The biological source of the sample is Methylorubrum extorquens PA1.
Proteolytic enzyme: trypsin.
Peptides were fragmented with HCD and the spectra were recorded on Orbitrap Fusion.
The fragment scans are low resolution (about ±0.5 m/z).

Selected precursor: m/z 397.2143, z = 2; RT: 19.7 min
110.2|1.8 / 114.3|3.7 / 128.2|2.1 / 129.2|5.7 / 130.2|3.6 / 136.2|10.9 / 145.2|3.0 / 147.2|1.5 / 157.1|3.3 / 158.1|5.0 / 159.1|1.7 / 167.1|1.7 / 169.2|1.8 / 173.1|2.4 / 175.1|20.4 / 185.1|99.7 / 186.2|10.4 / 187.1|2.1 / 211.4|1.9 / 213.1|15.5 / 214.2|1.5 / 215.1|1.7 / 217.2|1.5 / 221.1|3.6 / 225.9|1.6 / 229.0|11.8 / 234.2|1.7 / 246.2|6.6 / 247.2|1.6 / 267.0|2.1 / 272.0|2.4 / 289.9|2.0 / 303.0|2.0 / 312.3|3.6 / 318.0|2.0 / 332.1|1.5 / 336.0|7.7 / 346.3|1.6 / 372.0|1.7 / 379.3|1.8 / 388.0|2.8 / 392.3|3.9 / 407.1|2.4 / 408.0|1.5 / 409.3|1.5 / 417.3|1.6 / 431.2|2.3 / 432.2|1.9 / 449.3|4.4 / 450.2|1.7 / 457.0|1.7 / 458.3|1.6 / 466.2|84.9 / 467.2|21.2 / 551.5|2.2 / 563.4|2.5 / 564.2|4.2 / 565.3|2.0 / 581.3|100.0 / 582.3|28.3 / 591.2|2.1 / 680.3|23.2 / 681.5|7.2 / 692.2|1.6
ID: IVDGYAR
Match confidence: 99%
Modifications: none | Formula: C35H56N10O11 | Calculated mass: 792.4130 Da | Precursor error: +1.3 ppm | Matched intensity: 78%
Assigned peaks: y(5) = 581.3, a(2) = 185.1, y(4) = 466.2, y(5) isotope = 582.3, y(6) = 680.3, y(4) isotope = 467.2, y(1) = 175.1, b(2) = 213.1, immonium Y = 136.2, y(6) isotope = 681.5, y(2) = 246.2, y(1)-NH3 = 158.1, y(4)-NH3 = 449.3, y(5)-NH3 = 564.2, y(3)-NH3 = 392.3, y(1)-H2O = 157.1, y(5)-NH3 isotope = 565.3, y(4)-NH3 isotope = 450.2